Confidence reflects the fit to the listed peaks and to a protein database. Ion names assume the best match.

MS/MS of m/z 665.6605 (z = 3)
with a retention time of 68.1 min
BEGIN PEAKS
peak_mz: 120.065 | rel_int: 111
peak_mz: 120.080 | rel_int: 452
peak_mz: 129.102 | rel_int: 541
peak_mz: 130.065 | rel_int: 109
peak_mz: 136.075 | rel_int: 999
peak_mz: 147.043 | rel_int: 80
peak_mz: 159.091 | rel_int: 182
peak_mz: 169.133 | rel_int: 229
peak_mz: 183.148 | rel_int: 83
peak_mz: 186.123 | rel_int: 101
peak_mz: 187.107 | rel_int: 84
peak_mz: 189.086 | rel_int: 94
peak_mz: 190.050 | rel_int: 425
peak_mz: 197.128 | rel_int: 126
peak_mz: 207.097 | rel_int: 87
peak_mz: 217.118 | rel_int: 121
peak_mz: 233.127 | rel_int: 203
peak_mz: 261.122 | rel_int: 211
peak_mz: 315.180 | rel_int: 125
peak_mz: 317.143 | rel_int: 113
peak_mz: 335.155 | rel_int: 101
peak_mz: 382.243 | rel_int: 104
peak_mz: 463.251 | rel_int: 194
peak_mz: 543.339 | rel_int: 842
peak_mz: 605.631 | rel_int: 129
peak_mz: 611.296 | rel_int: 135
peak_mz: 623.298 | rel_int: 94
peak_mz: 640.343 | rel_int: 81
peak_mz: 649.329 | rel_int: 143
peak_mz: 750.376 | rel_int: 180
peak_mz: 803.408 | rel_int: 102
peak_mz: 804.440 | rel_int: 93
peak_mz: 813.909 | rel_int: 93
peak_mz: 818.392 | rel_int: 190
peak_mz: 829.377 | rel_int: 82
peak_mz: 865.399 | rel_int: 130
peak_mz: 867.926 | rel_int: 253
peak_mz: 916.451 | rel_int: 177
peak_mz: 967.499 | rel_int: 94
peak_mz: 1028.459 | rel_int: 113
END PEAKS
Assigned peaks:
y1 +T	120.07
y2 +S	207.10
y3 +Q	335.16
y4 +K	463.25
y5 +W	649.33
y6 +T	750.38
y7 +D	865.40
y8 +Y	1028.46
y13^2	818.39
y14^2 +V	867.93
y15^2 +P	916.45
b2 +YP	261.12
b8	967.50
b10^2 +YD	623.30
y2-H2O	189.09
y3-H2O	317.14
a2	233.13
int(PV-CO)	169.13
int(GK)	186.12
int(PV)	197.13
int(WK)	315.18
int(PVGK)	382.24
immonium F	120.08
immonium Y	136.08
immonium W	159.09
First choice: YPVGKFFQYDTWKQST (confidence 99%)
Mods: none | Formula: C96H131N21O26 | Calculated monoisotopic mass: 1993.9574 Da | Error: +1.1 ppm | Bond coverage: 11 of 15 | From protein: Insulin-like growth factor 2 (IGF2, P01344) | Protein positions: 108-123 | Species: Homo sapiens | Order not fixed by the main ion series: G4-Q8

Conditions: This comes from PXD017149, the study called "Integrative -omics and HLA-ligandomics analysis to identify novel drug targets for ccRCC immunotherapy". Sampled organism(s): Homo sapiens. HLA ligandomics of clear cell renal cell carcinoma tumors, paired non-tumor kidney tissue and benign tissues was used to find tumor-exclusive HLA-presented peptides. These were intersected with ccRCC-enriched pathway genes from transcriptomics to propose immunotherapy targets. Experimental condition: material: tumor tissue; clinical group: clear cell renal cell carcinoma; extract: HLA class II peptides (Tü39 and L243 immunoprecipitation). A protease was not used on the sample before the peptides were measured. Which instrument and fragmentation? LTQ Orbitrap and HCD.